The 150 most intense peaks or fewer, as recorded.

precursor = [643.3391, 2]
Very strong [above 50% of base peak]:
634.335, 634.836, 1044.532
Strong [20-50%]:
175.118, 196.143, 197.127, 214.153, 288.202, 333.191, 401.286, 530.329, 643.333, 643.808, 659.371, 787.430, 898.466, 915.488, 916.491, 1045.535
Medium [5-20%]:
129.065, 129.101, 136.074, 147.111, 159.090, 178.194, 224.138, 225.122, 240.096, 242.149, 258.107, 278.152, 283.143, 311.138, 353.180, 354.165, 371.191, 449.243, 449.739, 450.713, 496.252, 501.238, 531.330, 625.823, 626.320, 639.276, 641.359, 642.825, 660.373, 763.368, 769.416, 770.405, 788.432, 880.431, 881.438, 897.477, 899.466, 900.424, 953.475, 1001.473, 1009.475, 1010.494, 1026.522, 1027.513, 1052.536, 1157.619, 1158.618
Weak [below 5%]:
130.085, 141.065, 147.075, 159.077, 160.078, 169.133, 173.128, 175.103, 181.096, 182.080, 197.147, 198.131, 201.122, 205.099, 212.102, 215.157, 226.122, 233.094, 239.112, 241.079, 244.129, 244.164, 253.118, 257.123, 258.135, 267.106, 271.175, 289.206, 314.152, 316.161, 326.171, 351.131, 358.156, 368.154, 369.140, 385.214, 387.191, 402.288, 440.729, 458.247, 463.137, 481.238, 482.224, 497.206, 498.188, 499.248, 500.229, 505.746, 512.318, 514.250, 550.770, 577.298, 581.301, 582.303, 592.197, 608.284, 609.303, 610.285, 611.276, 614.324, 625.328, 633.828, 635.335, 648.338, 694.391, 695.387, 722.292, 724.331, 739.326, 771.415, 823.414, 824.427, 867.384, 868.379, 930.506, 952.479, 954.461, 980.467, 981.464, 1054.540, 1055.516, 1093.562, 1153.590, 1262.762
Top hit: QLEQQEEILR
Probability correct: 99%
Chemical formula: C54H92N16O20
Calculated monoisotopic mass: 1284.6674 Da
Mass error: -2.9 ppm
Matched intensity: 64%
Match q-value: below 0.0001
Source protein: Endoplasmic reticulum lectin 1 (ERLEC1, Q96DZ1)
Location: 276-285
Measured neutral mass: 1284.664 Da
Fragment ions: 634.34 parent-18^2, 1044.53 y8, 634.84 parent-18^2 13C, 915.49 y7, 787.43 y6, 659.37 y5, 1045.54 y8 13C, 214.15 a2, 530.33 y4, 288.20 y2, 175.12 y1, 401.29 y3, 898.47 y7-17, 916.49 y7 13C, 788.43 y6 13C, 224.14 b2-18, 240.10 internal EQ-18, 770.41 y6-17, 225.12 b2-17, 242.15 b2, 371.19 b3, 660.37 y5 13C, 354.17 b3-17, 1026.52 y8-18, 353.18 b3-18, 1157.62 y9, 258.11 internal EQ, 449.24 y7-18^2, 769.42 y6-18, 1027.51 y8-17, 899.47 y7-17 13C, 1158.62 y9 13C, 897.48 y7-18, 641.36 y5-18, 531.33 y4 13C, 481.24 b4-18, 739.33 b6-17, 980.47 b8-18, 257.12 internal QQ, 867.38 b7-18, 610.29 b5-17, 482.22 b4-17, 402.29 y3 13C, 271.18 y2-17, 771.42 y6-17 13C, 499.25 b4, 635.34 parent-18^2 13C2, 385.21 y6-18^2, 514.25 y8-17^2, 868.38 b7-18 13C, 981.46 b8-18 13C, 1093.56 b9-18, 215.16 a2 13C, 458.25 y7^2, 512.32 y4-18, 289.21 y2 13C, 226.12 b2-17 13C, 609.30 b5-18

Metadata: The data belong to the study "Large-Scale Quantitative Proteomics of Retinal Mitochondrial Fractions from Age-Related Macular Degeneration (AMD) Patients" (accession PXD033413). Derived from Homo sapiens. Conditions of this sample: material: retinal pigment epithelium, organelle-enriched fraction; clinical group: early AMD (Minnesota Grading System stage 2). The digestion used trypsin. Instrument: Orbitrap Fusion Lumos.